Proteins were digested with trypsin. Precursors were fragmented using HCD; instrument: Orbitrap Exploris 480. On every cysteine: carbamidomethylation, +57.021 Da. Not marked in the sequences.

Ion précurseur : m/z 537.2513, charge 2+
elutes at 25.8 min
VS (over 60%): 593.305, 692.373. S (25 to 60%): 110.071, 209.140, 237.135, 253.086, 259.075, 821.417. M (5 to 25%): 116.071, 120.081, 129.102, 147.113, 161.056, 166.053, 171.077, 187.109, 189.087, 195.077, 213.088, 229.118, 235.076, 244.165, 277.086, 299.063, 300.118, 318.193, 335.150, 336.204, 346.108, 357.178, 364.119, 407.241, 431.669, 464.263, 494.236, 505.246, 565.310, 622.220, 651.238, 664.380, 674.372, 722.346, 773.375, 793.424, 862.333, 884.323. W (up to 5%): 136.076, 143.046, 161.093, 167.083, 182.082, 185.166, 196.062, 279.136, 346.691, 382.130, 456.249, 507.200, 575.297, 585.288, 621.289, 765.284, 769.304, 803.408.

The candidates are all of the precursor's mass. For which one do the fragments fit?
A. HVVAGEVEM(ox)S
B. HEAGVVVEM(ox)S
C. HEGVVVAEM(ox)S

Choice A, HVVAGEVEM(ox)S.

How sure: 0.99
Explained peaks:
| m/z | ion |
|---|---|
| 110.071 | H immonium |
| 189.087 | y2-CH4SO |
| 209.140 | a2 |
| 229.118 | internal-EV |
| 235.076 | y2-H2O |
| 237.135 | b2 |
| 253.086 | y2 |
| 259.075 | internal-EM(ox)-H2O |
| 277.086 | internal-EM(ox) |
| 318.193 | b3-H2O |
| 336.204 | b3 |
| 346.691 | b7²⁺ |
| 357.178 | internal-VAGE |
| 364.119 | y3-H2O |
| 382.130 | y3 |
| 407.241 | b4 |
| 464.263 | b5 |
| 565.310 | a6 |
| 575.297 | b6-H2O |
| 593.305 | b6 |
| 664.380 | a7 |
| 692.373 | b7 |
| 793.424 | a8 |
| 803.408 | b8-H2O |
| 821.417 | b8 |